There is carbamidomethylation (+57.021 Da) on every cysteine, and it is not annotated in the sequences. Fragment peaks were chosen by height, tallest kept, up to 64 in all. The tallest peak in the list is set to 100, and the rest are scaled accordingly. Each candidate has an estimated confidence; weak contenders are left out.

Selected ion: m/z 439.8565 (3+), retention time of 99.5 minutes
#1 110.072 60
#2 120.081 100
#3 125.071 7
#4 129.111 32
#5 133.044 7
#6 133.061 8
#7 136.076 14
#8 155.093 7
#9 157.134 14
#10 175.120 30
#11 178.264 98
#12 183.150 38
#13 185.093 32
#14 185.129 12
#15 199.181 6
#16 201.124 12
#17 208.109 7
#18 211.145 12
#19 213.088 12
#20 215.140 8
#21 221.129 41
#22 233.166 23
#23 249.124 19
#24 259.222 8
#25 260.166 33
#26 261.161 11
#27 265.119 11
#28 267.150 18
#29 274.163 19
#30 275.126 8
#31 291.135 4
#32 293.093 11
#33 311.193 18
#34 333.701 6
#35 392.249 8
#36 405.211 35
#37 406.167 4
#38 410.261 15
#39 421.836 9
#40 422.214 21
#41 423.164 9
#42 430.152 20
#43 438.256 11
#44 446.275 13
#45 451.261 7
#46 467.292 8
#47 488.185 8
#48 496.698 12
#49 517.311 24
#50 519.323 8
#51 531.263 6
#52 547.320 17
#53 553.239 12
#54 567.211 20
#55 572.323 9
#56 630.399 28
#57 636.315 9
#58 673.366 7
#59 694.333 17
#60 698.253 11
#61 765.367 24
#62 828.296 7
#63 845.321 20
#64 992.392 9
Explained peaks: 133.06 = y1; 293.09 = y2; 430.15 = y3; 567.21 = y4; 698.25 = y5; 845.32 = y6; 423.16 = y6^2; 992.39 = y7; 496.70 = y7^2; 553.24 = y8^2; 213.09 = b2; 828.30 = y6-17; 488.19 = y7-17^2; 185.09 = a2; 406.17 = internal MHH; 110.07 = immonium H; 120.08 = immonium F; 133.04 = immonium C(cam)
Sequence: DPIFFMHHCN
Conf.: confident, 99%
Calculated monoisotopic mass: 1316.5430 Da; Error: +3.5 ppm; Intensity explained: 32%; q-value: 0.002; Source protein: Monophenol monooxygenase protein (RHE_PD00076, Q8KIL0); Protein positions: 341-350; Measured neutral mass: 1316.548 Da; Order taken from the database: D1-P2

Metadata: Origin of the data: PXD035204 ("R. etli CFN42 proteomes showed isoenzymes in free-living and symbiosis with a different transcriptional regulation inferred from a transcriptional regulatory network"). The biological material was derived from Rhizobium etli CFN 42. Sample conditions: strain: CFN42; material: bacteroids from root nodules; setting: symbiosis with Phaseolus vulgaris; time: 18 days post-inoculation. Proteins were subjected to digestion with trypsin. Data were collected with HCD fragmentation on LTQ.